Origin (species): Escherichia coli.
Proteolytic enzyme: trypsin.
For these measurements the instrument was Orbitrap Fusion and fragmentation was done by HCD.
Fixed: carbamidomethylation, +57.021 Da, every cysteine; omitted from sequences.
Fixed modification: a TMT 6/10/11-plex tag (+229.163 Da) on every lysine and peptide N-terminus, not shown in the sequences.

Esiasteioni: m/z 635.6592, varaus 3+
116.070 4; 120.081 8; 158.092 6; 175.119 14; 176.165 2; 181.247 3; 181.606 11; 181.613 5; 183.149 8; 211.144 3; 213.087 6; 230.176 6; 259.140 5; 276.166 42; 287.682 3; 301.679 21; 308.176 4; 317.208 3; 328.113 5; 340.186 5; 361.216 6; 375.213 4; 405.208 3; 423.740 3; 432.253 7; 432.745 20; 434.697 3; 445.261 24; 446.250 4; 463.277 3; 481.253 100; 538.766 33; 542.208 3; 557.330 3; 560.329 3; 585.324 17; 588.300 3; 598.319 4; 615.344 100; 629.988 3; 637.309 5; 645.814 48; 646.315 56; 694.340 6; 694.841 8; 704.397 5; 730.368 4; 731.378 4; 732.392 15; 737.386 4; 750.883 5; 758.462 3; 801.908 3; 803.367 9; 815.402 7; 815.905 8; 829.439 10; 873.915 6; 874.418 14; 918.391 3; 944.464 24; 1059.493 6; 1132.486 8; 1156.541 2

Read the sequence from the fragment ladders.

The neutral mass is 1903.956 Da for the 3+ precursor at m/z 635.6592.

The y-ion series, read from the C-terminus, with a start of 19.018 (water plus a proton):
y1 175.119: +156.101 = R
y2 276.166: +101.047 = T
y3 405.208: +129.042 = E
y5 615.344: +210.136 = tentatively L/I + P, order unknown
y6 730.368: +115.024 = D
y7 829.439: +99.071 = V
y8 944.464: +115.025 = D
y9 1059.493: +115.029 = tentatively D
y10 1156.541: +97.048 = P
Subtract the last y ion from the whole peptide (MH+): 748.42 = an unassigned stretch

Starting from a proton (1.007), the b series reads from the N-terminus:
b1 317.208: +316.201 = S with the terminal +229.16
b2 446.250: +129.042 = E

Given the precursor mass, the b ion at 446.250 and the y ion at 1156.541 break bonds that are 303.18 apart: tentatively F + R, order unknown

What the steps support is SE<gap 303.18>P<gap 115.029>DVD<gap 210.136>ETR; they leave the rest open.

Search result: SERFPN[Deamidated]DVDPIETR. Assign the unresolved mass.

Gap 303.18 -> RF (303.170)
Gap 115.029 -> N[Deamidated] (115.027)
Gap 210.136 -> PI (210.137)
Calculated mass 1903.948 Da; observed 1903.956 Da.

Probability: 99%
Peak labels: imm(F) at 120.08; y1-NH3 at 158.09; y1 at 175.12; int. PI-CO at 183.15; int. PI at 211.14; int. PN[Deamidated] at 213.09; y2-NH3 at 259.14; y2 at 276.17; b3++ at 301.68; y5++ at 308.18; b1 at 317.21; int. PN[Deamidated]D at 328.11; int. PIE at 340.19; b4++ at 375.21; y3 at 405.21; b5++ at 423.74; b2 at 446.25; b6++ at 481.25; b7++ at 538.77; int. PN[Deamidated]DVD at 542.21; b3-NH3 at 585.32; b8++ at 588.30; y5-NH3 at 598.32; y5 at 615.34; precursor-NH3+++ at 629.99; b9-NH3++ at 637.31; b9++ at 645.81; b9++ isotope at 646.32; b10++ at 694.34; b10++ isotope at 694.84; y6 at 730.37; b4-NH3 at 732.39; b11++ at 750.88; b12++ at 815.40; b12++ isotope at 815.91; y7 at 829.44; y8 at 944.46; y9 at 1059.49; y10 at 1156.54